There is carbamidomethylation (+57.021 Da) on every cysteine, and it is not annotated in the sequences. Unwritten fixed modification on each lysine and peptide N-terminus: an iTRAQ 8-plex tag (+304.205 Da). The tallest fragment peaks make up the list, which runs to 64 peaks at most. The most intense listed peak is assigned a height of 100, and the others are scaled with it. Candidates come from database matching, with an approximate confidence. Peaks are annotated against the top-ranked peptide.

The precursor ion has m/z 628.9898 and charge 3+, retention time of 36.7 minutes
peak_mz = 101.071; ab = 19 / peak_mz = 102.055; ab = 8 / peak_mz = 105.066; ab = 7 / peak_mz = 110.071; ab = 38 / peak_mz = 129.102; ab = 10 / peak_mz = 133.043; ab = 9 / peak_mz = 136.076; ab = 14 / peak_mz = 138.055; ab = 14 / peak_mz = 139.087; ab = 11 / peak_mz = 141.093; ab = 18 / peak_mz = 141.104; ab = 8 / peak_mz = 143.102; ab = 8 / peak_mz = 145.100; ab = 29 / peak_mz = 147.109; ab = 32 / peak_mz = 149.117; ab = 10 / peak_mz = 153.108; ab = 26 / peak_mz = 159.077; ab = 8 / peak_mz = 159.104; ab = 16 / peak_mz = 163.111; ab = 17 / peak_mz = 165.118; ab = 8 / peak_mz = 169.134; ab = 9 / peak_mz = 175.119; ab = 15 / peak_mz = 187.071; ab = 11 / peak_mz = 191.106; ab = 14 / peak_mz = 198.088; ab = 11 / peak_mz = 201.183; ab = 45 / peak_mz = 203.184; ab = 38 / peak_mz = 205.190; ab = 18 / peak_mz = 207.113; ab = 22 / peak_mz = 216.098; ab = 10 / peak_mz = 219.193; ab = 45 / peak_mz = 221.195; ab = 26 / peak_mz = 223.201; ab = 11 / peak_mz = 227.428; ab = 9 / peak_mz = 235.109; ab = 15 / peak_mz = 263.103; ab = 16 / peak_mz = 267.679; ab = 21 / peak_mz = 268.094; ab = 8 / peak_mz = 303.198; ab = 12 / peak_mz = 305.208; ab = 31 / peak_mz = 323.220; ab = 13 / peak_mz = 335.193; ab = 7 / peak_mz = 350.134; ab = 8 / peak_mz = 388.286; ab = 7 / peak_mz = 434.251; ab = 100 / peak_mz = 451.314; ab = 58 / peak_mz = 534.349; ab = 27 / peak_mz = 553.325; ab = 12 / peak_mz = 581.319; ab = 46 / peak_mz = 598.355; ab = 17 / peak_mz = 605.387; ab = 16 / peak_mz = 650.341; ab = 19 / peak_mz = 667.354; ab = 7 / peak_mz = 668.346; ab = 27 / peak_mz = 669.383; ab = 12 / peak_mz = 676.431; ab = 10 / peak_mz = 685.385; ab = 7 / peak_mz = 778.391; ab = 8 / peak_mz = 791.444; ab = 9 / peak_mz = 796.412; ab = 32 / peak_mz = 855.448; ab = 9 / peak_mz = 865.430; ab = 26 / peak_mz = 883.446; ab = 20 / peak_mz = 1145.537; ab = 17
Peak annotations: {"451.31": "y1", "598.36": "y2", "669.38": "y3", "335.19": "y3++", "855.45": "y5", "434.25": "b1", "581.32": "b2", "668.35": "b3", "796.41": "b4", "883.45": "b5", "1145.54": "b7", "534.35": "y2-CH4SO", "605.39": "y3-CH4SO", "303.20": "y3-CH4SO++", "791.44": "y5-CH4SO", "650.34": "b3-H2O", "778.39": "b4-H2O", "865.43": "b5-H2O", "553.33": "a2", "350.13": "internal SFD", "101.07": "Imm-Q", "102.06": "Imm-E", "305.21": "whole tag"}
Peptide candidates:
- EFSQSFDAAM[Oxidation]K: confident, 99%
Modified residues: oxidation on M10 | Mass error: -3.9 ppm | Backbone bonds with an ion: 10 of 10 | Protein: Ubiquitin carboxyl-terminal hydrolase (UCHL5, A0A452DQA1) | Location: 116-126 | Organism: Capra hircus | Neutral mass: 1883.948 Da | Stretches of unproven order: none

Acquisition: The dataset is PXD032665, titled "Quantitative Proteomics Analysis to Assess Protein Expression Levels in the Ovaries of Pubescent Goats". The material is from Capra hircus. Sample details: strain: Anhui white goat; material: ovary; itraq mix: prepubertal and pubertal ovaries. The protease used was trypsin. The experiment used Q Exactive HF as its mass spectrometer.